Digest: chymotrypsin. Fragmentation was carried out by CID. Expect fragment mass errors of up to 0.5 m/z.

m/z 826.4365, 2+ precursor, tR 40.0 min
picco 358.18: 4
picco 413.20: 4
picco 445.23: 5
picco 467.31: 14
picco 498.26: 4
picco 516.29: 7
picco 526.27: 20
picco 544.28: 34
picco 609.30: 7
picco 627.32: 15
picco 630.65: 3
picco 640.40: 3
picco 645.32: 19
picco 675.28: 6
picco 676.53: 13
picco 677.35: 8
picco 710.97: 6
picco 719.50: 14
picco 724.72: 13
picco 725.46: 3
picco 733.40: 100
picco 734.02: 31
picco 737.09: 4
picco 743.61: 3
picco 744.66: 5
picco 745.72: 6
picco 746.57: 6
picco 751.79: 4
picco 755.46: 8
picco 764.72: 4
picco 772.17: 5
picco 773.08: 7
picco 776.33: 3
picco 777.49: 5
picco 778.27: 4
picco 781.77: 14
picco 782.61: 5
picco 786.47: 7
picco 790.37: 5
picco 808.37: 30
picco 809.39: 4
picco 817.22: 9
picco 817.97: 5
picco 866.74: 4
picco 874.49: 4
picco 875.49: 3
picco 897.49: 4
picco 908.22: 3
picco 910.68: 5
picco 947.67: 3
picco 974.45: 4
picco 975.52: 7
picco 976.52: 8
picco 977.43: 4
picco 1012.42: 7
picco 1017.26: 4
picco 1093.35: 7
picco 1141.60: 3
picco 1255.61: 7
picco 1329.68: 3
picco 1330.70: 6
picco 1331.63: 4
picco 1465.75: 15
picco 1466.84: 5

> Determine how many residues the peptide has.
Peptide length = 14 residues.

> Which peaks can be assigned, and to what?
y8+ 897.49
y9+ +D 1012.42
b6+ 755.46
b9+ +QEE 1141.60
b10+ +N 1255.61
b12+ +PL 1465.75
b12++ 733.40
b13++ +P 781.77
precursor-H2O++ 817.22
b12+ isotope 1466.84

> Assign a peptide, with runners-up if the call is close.
* KRILEDQEENPLPA - firm

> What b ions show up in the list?
b6, b9, b10, b12 and b13.

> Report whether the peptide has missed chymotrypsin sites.
Uncut after L4; total 1.